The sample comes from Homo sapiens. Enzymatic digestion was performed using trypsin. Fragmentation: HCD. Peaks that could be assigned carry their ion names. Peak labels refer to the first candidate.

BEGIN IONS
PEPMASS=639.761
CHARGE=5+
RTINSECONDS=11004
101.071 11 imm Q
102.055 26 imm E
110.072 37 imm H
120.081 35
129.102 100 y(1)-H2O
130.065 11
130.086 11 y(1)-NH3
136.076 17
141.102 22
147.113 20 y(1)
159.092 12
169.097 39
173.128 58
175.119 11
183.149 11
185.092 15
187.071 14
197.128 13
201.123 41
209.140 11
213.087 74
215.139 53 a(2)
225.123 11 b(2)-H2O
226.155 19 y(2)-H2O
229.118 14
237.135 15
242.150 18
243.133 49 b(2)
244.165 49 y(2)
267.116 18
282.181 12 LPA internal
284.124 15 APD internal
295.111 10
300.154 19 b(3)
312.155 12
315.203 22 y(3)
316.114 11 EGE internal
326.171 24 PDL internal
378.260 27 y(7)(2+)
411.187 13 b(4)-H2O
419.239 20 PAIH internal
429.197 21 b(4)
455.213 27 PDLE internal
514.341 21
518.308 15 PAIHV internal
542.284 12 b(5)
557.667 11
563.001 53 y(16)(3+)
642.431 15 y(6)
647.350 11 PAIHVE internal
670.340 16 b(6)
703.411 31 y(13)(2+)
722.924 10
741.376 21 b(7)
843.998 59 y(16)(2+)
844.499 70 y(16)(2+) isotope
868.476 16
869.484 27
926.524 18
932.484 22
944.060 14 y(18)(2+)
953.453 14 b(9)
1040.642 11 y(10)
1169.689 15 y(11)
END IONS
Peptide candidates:
* LEGELQAPDLELSLPAIHVEGLDIKAKAPK | 99%
PTMs: none
Molecular formula: C144H240N36O45
Bond coverage: 17 of 29
Protein: Neuroblast differentiation-associated protein AHNAK (AHNAK, Q09666)
Position in protein: 5113-5142
Neutral mass: 3193.769 Da
Stretches of unproven order: L1-E2, P8-D9, L10-L12, S13-L14, P15-I17, H18-V19, G21-D23, K25-K27